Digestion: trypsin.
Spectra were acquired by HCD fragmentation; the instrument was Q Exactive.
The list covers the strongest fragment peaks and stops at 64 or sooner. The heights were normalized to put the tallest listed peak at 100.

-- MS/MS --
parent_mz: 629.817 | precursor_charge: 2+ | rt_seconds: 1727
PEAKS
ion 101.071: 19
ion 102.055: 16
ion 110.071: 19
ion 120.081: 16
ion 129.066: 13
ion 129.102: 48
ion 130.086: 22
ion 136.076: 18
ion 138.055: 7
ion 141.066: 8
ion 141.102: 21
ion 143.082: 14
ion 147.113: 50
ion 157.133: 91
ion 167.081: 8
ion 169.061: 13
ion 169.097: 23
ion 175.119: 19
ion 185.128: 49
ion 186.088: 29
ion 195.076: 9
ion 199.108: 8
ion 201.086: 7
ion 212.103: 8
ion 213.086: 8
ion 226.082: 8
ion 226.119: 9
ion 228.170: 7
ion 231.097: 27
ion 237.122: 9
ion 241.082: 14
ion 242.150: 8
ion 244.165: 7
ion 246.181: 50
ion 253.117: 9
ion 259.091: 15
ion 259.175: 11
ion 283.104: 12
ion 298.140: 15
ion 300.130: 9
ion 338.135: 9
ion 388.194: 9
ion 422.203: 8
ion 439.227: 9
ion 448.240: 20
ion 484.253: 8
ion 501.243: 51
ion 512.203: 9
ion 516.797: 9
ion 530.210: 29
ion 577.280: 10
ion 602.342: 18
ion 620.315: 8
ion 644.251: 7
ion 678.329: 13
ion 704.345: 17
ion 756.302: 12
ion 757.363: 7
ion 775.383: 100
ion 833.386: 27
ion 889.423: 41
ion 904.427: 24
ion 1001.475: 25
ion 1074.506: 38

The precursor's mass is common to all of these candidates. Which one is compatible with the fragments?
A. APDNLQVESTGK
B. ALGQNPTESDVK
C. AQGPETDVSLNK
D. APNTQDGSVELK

B; ALGQNPTESDVK. In terms of matched b and y ions, the counts are 3 for A, 12 for B, 1 for C and 2 for D.

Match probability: 99%
Peak assignments: immonium Q (101.071); immonium E (102.055); y1-H2O+ (129.102); y1-NH3+ (130.086); y1+ (147.113); a2+ (157.133); b2+ (185.128); int. GQ (186.088); int. PT (199.108); int. NP (212.103); int. TE-H2O (213.086); y2-H2O+ (228.170); int. TE (231.097); b3+ (242.150); y2+ (246.181); int. GQN (300.130); y7++ (388.194); y4+ (448.240); b5+ (484.253); int. PTESD (530.210); y5+ (577.280); y6+ (678.329); y7+ (775.383); y8+ (889.423); y10+ (1074.506)